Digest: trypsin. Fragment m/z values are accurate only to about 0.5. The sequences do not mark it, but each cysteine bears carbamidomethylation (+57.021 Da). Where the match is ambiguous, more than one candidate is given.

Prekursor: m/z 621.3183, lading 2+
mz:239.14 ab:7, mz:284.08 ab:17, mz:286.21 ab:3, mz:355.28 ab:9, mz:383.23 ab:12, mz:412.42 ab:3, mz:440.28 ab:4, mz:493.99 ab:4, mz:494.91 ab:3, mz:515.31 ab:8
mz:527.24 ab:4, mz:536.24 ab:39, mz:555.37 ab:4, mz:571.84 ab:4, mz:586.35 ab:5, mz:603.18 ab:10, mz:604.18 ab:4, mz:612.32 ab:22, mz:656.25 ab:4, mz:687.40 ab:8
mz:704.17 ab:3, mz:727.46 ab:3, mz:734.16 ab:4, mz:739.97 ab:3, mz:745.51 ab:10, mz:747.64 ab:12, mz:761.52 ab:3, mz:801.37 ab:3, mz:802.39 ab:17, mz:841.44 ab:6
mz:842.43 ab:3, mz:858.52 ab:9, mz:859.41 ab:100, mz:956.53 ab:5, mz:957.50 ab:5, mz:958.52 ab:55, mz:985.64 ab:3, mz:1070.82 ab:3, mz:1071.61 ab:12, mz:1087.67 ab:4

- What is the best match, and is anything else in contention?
  VAIVGDTANDMK[Label:13C(6)15N(2)]
Confidence: very high, 99%

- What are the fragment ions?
  286.21: y2; 515.31: y4; 586.35: y5; 687.40: y6; 802.39: y7; 859.41: y8; 958.52: y9; 1071.61: y10; 536.24: y10^2+; 571.84: y11^2+; 284.08: b3; 440.28: b5; 555.37: b6; 727.46: b8; 956.53: b10; 1087.67: b11; 355.28: a4; 412.42: a5; 383.23: b4 or y3-H2O; 612.32: parent-H2O^2+

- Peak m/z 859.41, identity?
  m/z 859.41 = y8; the last 8 residues (GDTANDMK), charge 1+.

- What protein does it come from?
  Haloacid dehalogenase-like hydrolase (NWMN_0517, A0A0H3K6G3), residues 175 to 186.

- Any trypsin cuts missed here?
  No missed sites.

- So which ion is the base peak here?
  m/z 859.41 is labelled y8, which refers to the last 8 residues (GDTANDMK), charge 1+.